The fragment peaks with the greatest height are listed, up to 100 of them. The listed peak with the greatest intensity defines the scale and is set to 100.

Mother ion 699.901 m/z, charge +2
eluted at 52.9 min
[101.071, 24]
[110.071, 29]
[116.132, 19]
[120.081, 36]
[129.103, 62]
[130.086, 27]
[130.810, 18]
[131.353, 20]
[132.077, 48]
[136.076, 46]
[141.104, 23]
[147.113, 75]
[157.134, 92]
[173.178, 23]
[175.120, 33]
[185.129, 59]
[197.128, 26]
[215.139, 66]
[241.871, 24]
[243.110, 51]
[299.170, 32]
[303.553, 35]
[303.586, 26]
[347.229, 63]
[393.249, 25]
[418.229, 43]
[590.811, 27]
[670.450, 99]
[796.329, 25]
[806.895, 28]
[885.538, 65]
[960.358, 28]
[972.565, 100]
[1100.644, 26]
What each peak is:
| m/z | ion |
|---|---|
| 147.113 | y1 +K |
| 347.229 | y3 +SL |
| 670.450 | y6 +PLL |
| 885.538 | y8 +NT |
| 972.565 | y9 +S |
| 1100.644 | y10 +Q |
| 185.129 | b2 +AL |
| 299.170 | b3 +N |
| 129.103 | y1-H2O |
| 130.086 | y1-NH3 |
| 157.134 | a2 |
| 243.110 | internal NQ |
| 101.071 | imm(Q) |
Possible sequences:
1. ALNQSNTPLLSLK (0.99)
Modifications: none; Molecular formula: C61H107N17O20; Explained intensity: 54%; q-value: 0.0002

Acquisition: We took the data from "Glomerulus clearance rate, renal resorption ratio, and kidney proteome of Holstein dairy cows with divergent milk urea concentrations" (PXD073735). organism=Bos taurus. Experimental condition: strain: German Holstein; material: kidney cortex and medulla; medium: total mixed ration, 15% crude protein. Peptides were generated by digestion with trypsin. Acquisition was done on Q Exactive HF.